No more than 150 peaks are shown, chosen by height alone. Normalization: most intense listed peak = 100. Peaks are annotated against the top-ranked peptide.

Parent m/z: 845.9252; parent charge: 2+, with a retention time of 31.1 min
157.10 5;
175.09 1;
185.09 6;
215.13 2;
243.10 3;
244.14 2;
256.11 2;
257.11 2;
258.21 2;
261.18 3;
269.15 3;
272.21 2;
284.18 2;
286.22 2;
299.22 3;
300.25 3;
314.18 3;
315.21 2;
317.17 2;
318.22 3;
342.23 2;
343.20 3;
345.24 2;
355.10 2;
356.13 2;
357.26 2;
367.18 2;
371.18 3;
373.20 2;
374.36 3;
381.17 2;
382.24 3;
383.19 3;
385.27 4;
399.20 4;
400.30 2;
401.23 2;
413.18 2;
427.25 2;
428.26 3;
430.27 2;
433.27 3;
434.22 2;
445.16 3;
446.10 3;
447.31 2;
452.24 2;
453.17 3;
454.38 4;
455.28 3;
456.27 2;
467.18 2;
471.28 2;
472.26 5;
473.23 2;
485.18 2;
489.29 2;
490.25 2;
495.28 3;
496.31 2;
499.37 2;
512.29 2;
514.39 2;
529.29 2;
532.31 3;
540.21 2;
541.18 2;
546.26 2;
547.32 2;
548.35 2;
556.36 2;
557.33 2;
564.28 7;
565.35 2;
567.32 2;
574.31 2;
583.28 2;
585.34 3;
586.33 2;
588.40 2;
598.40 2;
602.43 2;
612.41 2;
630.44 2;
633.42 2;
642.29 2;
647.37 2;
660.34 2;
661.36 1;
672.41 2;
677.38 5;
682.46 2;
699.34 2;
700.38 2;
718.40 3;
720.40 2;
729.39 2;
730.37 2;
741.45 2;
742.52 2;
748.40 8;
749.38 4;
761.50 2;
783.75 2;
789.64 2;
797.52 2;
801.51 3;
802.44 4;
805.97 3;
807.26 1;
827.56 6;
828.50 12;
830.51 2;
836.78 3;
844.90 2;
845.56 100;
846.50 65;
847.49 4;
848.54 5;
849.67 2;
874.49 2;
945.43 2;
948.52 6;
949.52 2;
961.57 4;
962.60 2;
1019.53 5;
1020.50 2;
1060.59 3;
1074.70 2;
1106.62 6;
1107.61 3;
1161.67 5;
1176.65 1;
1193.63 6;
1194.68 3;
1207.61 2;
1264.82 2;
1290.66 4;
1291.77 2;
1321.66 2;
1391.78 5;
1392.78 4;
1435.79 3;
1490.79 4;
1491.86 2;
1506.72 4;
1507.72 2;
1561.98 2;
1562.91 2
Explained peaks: y3 +NGK 318.22, y4 +D 433.27, y5 +M 564.28, y6 +I 677.38, y7 +A 748.40, y9 +TV 948.52, y10 +A 1019.53, y11 +S 1106.62, y12 +S 1193.63, y14 +GA 1321.66, y16 +GG 1435.79, y16++ 718.40, y17 +A 1506.72, b2 +AI 185.09, b3 +A 256.11, b6 +GGG 427.25, b8 +AS 585.34, b9 +S 672.41, y5-H2O 546.26, y6-NH3 660.34, y7-H2O 730.37, b8-H2O 567.32, a2 157.10, a5 342.23, y5 iso1 565.35, y7 iso1 749.38, y9 iso1 949.52, y10 iso1 1020.50, y11 iso1 1107.61, y12 iso1 1194.68, y17 iso1 1507.72
Interpretation: AIAGGGASSATVAIMDNGK, 98%
Chemical formula: C69H119N21O26S; Error: +0.2 ppm; Explained intensity: 20%; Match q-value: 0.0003; Order not fixed by the main ion series: A1-I2, T11-V12, N17-K19

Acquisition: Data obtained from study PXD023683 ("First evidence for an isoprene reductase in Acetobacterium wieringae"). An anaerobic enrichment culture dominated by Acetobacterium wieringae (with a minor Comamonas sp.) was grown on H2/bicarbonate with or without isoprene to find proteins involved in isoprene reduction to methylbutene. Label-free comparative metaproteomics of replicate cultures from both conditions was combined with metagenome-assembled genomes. Sample details: organism: enrichment culture (Acetobacterium wieringae and Comamonas sp.); material: cells; medium: H2/bicarbonate minimal medium; treatment: isoprene; time: 10 days. For digestion, trypsin was used. Instrument: Orbitrap Fusion Lumos; fragmentation: HCD. Expect fragment mass errors of up to 0.5 m/z.